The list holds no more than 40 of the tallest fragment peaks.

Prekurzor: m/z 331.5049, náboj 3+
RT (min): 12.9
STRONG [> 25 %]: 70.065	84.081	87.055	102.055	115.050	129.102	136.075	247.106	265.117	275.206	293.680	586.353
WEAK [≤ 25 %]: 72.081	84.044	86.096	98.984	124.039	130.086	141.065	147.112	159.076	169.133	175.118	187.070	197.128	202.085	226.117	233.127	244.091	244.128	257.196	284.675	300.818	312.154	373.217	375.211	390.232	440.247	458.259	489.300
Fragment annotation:
147.112,y1 +K
275.206,y2 +K
390.232,y3 +D
489.300,y4 +V
586.353,y5 +P
293.680,y5(2+)
375.211,y6(2+) +Y
115.050,b2 +GG
244.091,b3 +E
129.102,y1-18
130.086,y1-17
257.196,y2-18
284.675,y5-18(2+)
87.055,a2
159.076,internal GE-28
169.133,internal PV-28
187.070,internal GE
197.128,internal PV
244.128,internal DK
312.154,internal PVD
440.247,internal PVDK
70.065,Imm-P
72.081,Imm-V
84.044,Imm-E-18
84.081,Imm-K-17
102.055,Imm-E
136.075,Imm-Y
First choice: GGEYPVDKK (99%)
Molecular formula: C44H69N11O15; Mass error: -4.6 ppm; Explained intensity: 83%; Bond coverage: 7 of 8; Taxon: Mytilus edulis; Order not shown by the fragments: none

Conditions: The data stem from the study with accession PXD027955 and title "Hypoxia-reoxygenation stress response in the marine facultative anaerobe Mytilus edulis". Biological source: Mytilus edulis. Conditions of this sample: material: digestive gland mitochondria; extract: phosphoprotein enrichment; treatment: normoxic control. Cleavage enzyme: trypsin. The spectra were recorded on Q Exactive.